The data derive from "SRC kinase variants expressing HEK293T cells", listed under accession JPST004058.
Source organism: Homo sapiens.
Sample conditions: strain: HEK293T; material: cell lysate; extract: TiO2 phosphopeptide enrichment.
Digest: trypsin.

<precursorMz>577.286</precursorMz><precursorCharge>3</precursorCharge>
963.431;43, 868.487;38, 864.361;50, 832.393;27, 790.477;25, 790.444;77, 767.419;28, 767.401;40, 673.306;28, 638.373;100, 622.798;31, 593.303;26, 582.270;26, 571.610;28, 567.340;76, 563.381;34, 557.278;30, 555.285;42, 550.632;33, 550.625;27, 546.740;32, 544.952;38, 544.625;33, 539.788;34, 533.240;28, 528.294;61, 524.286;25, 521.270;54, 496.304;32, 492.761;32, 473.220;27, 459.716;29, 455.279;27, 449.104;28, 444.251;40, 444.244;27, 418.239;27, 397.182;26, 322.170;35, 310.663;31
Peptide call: TLRDS(ph)PNVEAAHLAR (probable, 95%)
Modified residues: phosphorylation on S5; Molecular formula: C69H117N24O26P; Calculated monoisotopic mass: 1728.8308 Da; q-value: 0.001; Measured neutral mass: 1728.836 Da; Order not fixed by the main ion series: T1-D4, S5-N7, H12-R15
Fragment ions:
b8-H2O(2+)	473.220
y4	496.304
parent-H3PO4(3+)	544.625
b9(2+)	546.740
b5-H3PO4	555.285
y5	567.340
parent-NH3(3+)	571.610
y11(2+)	622.798
y6	638.373
y7	767.419
b7	864.361
b8	963.431